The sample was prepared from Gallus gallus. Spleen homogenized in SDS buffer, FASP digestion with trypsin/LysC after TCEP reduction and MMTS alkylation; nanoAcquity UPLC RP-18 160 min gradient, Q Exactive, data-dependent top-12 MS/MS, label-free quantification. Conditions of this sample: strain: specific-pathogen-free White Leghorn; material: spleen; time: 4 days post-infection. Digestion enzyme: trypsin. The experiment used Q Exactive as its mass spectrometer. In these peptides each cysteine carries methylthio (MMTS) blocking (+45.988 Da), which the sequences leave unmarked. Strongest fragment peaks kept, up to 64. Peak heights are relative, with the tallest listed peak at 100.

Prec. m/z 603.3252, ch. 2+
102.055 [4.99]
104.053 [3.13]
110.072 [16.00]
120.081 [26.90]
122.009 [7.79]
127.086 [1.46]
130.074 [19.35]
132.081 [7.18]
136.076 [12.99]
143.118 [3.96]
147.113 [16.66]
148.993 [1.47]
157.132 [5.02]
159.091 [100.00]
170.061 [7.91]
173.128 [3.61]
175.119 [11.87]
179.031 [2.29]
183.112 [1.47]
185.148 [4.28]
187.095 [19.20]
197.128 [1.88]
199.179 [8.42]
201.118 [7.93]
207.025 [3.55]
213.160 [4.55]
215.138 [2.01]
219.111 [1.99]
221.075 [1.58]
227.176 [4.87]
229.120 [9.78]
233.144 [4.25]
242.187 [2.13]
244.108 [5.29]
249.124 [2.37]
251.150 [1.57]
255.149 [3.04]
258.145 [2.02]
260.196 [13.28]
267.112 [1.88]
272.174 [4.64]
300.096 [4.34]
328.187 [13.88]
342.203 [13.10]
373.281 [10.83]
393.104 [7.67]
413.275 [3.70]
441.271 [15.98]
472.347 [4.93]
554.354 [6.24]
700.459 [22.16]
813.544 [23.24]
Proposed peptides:
- CGWLDLVILK: confident
Modified residues: only the fixed ones
Chemical formula: C56H92N12O13S2
Calculated mass: 1204.6348 Da
Mass error: +0.8 ppm
Intensity explained: 59%
Backbone bonds with an ion: 7 of 9
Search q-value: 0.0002
Neutral mass: 1204.636 Da
Order not shown by the fragments: C1-G2, D5-L6
Fragment matches:
102.055 [4.99] [none]
104.053 [3.13] [none]
110.072 [16.00] [none]
120.081 [26.90] [none]
122.009 [7.79] [a1+]
127.086 [1.46] [none]
130.074 [19.35] [none]
132.081 [7.18] [none]
136.076 [12.99] [none]
143.118 [3.96] [none]
147.113 [16.66] [y1+]
148.993 [1.47] [none]
157.132 [5.02] [none]
159.091 [100.00] [imm W]
170.061 [7.91] [none]
173.128 [3.61] [none]
175.119 [11.87] [none]
179.031 [2.29] [a2+]
183.112 [1.47] [none]
185.148 [4.28] [none]
187.095 [19.20] [none]
197.128 [1.88] [none]
199.179 [8.42] [IL-CO internal]
201.118 [7.93] [none]
207.025 [3.55] [b2+]
213.160 [4.55] [LV internal]
215.138 [2.01] [none]
219.111 [1.99] [none]
221.075 [1.58] [none]
227.176 [4.87] [IL internal]
229.120 [9.78] [LD internal]
233.144 [4.25] [none]
242.187 [2.13] [y2-H2O+]
244.108 [5.29] [GW internal]
249.124 [2.37] [none]
251.150 [1.57] [none]
255.149 [3.04] [none]
258.145 [2.02] [none]
260.196 [13.28] [y2+]
267.112 [1.88] [none]
272.174 [4.64] [none]
300.096 [4.34] [none]
328.187 [13.88] [DLV internal]
342.203 [13.10] [LDL internal]
373.281 [10.83] [y3+]
393.104 [7.67] [b3+]
413.275 [3.70] [none]
441.271 [15.98] [LDLV internal]
472.347 [4.93] [y4+]
554.354 [6.24] [none]
700.459 [22.16] [y6+]
813.544 [23.24] [y7+]